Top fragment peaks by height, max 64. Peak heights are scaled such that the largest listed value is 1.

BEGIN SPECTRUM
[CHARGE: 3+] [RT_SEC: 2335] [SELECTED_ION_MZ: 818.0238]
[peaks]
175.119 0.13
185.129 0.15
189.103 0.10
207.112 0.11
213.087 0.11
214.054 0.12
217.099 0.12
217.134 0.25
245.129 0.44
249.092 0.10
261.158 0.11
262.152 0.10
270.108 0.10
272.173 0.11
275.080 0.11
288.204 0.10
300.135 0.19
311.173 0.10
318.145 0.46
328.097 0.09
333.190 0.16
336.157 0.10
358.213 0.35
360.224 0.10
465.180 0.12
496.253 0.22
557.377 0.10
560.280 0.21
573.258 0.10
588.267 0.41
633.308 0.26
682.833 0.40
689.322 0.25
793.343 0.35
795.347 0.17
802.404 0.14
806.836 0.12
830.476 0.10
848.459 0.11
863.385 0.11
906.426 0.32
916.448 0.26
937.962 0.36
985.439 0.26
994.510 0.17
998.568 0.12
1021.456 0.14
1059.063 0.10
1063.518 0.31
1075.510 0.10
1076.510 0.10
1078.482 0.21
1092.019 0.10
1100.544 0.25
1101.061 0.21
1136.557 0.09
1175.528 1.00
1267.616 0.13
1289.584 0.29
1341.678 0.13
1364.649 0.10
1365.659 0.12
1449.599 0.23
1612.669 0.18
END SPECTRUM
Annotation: {"y1 +R": 175.12, "y2 +S": 262.15, "y3 +A": 333.19, "y4 +Y": 496.25, "y5 +H": 633.31, "y6 +C(+57.02)": 793.34, "y7 +I": 906.43, "y8 +D": 1021.46, "y9 +G": 1078.48, "y10 +P": 1175.53, "y10++": 588.27, "y11 +N": 1289.58, "y12 +C(+57.02)": 1449.60, "y13 +Y": 1612.67, "y13++": 806.84, "y14++ +L": 863.39, "y16++ +PF": 985.44, "b3 +FST": 336.16, "y2-NH3": 245.13, "b2-H2O": 217.10, "b3-H2O": 318.15, "b4-H2O": 465.18, "a2": 207.11, "int(TM(+15.99))": 249.09, "int(FL)": 261.16, "int(PGD)": 270.11, "int(C(+57.02)N)": 275.08, "int(PFL)": 358.21, "int(PFLYC(+57.02)N)": 795.35}
Proposed sequence: FSTM(+15.99)PFLYC(+57.02)NPGDIC(+57.02)HYASR
P(correct): 99%
Molecular formula: C108H154N28O32S3; Calculated monoisotopic mass: 2451.0446 Da; Explained intensity: 55%; Cleavages seen: 16 of 19; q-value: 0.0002; Residues whose order the peaks leave open: F1-T3, P5-F6

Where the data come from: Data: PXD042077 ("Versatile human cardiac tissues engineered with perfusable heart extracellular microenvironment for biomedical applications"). Biological source: Sus scrofa domesticus. Peptides were generated by digestion with trypsin. Fragmentation: HCD; instrument: Q Exactive HF.